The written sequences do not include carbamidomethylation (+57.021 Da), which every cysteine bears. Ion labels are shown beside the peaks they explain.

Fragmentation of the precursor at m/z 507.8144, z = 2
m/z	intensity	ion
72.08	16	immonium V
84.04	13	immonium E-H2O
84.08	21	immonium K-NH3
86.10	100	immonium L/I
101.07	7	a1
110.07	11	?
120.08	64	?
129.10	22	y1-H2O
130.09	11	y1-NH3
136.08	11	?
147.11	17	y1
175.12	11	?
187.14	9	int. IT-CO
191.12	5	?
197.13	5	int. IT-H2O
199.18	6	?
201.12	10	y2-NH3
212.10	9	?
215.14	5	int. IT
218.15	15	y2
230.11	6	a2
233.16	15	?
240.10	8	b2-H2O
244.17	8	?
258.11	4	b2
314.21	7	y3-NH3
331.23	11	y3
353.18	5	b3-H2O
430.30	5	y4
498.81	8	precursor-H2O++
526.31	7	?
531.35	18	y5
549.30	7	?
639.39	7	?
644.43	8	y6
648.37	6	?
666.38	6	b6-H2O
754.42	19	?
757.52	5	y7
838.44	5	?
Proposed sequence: QELITVLAK
Estimated probability: 99%
Other candidates: none in contention
Elemental formula: C46H83N11O14
Calculated monoisotopic mass: 1013.6121 Da
Error: +2.1 ppm
Bond coverage: 7 of 8
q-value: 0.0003
Protein: Tryptophan--tRNA ligase, cytoplasmic (MEDL_639, A0A8S3PQD7)
Position in protein: 371-379
Observed mass: 1013.614 Da

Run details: Sample organism: Mytilus edulis. Sample conditions: material: digestive gland mitochondria; extract: phosphoprotein enrichment; treatment: hypoxia-reoxygenation (10 min anoxia, 15 min reoxygenation). Proteolytic enzyme: trypsin. Spectrometer: Q Exactive.